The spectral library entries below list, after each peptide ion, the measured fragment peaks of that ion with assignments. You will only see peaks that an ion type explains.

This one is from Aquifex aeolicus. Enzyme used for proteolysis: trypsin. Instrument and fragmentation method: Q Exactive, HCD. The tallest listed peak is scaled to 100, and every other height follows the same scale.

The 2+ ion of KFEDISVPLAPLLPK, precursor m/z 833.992
157.133  16% [int(LA-CO)], 183.149  9% [int(PL-CO)], 185.128  13% [int(LA)], 197.128  4% [int(VP)], 211.144  15% [int(PL)], 226.155  17% [y2-H2O],
244.165  100% [y2], 276.170  11% [b2], 282.181  8% [int(PLA)], 324.227  8% [int(PLL)], 357.248  13% [y3], 392.146  6% [int(FED)],
395.264  5% [int(LAPL)], 405.213  10% [b3], 492.319  9% [int(PLAPL)], 502.226  6% [b4-H2O], 520.242  15% [b4], 550.804  7% [b10++],
567.388  36% [y5], 599.329  9% [b11++], 605.402  25% [int(PLAPLL)], 615.308  7% [b5-H2O], 633.323  18% [b5], 638.425  6% [y6],
720.354  6% [b6], 791.427  5% [a7], 801.412  15% [b7-H2O], 819.426  34% [b7], 848.560  76% [y8], 947.630  13% [y9],
1029.551  10% [b9], 1034.659  37% [y10], 1082.595  7% [b10-H2O], 1100.600  42% [b10], 1147.748  8% [y11], 1262.767  8% [y12],
1310.723  13% [b12], 1391.810  16% [y13], 1405.817  4% [b13-H2O], 1423.826  24% [b13], 1538.877  10% [y14]
Chance of being right: 0.99

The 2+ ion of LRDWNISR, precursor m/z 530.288
158.092  15% [y1-NH3], 175.119  100% [y1], 253.166  55% [b2-NH3], 270.191  17% [b2], 368.192  25% [b3-NH3], 385.219  44% [b3],
489.277  20% [y4], 675.357  57% [y5], 685.341  46% [b5], 770.434  25% [a6], 790.381  93% [y6], 798.426  26% [b6],
885.462  36% [b7]
Chance of being right: 0.99

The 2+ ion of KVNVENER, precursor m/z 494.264
175.119  13% [y1], 186.123  2% [int(VN-CO)], 200.176  4% [a2], 210.160  5% [b2-H2O], 211.144  5% [b2-NH3], 214.119  3% [int(VN)],
228.170  8% [b2], 304.162  11% [y2], 325.188  3% [b3-NH3], 413.284  3% [a4], 418.205  8% [y3], 441.283  3% [b4],
485.260  4% [parent-H2O++], 485.752  17% [parent-NH3++], 547.248  15% [y4], 646.315  17% [y5], 743.333  9% [y6-NH3], 760.358  100% [y6],
859.426  57% [y7]
Chance of being right: 0.99

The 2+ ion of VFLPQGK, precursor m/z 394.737
183.149  3% [int(LP-CO)], 186.124  1% [y2-H2O], 198.123  4% [int(PQ-CO)], 204.134  9% [y2], 211.144  3% [int(LP)], 215.127  2% [y4++],
219.149  73% [a2], 226.119  20% [int(PQ)], 233.165  5% [int(FL-CO)], 247.144  41% [b2], 261.160  2% [int(FL)], 271.668  2% [y5++],
283.140  5% [int(PQG)], 314.182  5% [y3-H2O], 315.165  7% [y3-NH3], 332.193  8% [y3], 339.202  4% [int(LPQ)], 411.235  9% [y4-H2O],
429.246  100% [y4], 542.330  56% [y5], 689.398  22% [y6]
Chance of being right: 0.99